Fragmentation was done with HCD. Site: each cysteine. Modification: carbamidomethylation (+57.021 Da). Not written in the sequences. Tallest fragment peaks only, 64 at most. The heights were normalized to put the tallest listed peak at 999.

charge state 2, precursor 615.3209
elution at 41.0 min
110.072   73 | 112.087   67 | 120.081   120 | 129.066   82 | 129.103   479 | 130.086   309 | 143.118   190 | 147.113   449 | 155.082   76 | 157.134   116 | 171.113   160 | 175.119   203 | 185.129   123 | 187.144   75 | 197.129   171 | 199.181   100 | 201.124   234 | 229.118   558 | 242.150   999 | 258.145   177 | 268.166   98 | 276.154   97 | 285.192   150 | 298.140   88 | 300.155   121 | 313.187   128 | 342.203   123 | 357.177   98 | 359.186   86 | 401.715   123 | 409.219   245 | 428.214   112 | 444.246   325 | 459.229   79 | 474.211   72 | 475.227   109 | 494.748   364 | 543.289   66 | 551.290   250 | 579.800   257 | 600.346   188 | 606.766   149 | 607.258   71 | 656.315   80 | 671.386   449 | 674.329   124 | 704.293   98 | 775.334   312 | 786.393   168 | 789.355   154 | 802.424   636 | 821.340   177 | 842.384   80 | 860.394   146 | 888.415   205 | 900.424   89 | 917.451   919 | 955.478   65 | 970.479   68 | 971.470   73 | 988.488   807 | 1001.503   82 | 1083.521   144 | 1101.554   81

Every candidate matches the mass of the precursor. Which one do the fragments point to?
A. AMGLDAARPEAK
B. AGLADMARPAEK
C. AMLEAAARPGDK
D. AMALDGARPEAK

Chosen: B (AGLADMARPAEK).

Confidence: 0.99
Marked peaks:
ion	m/z
imm(R-NH3)	112.087
b2	129.066
y1-H2O	129.103
y1-NH3	130.086
internal GL-CO	143.118
y1	147.113
internal LA-CO	157.134
internal GL	171.113
internal LA	185.129
b3	242.150
y2-H2O	258.145
y2	276.154
a4	285.192
internal PAE	298.140
internal LAD	300.155
b4	313.187
internal GLAD	357.177
internal MAR	359.186
y7^2	401.715
b5	428.214
y4	444.246
y8^2	459.229
internal DMAR	474.211
y9^2	494.748
y10^2	551.290
y11^2	579.800
y5	600.346
y6	671.386
b8	786.393
y7	802.424
y8-NH3	900.424
y8	917.451
y9-H2O	970.479
y9-NH3	971.470
y9	988.488
b11	1083.521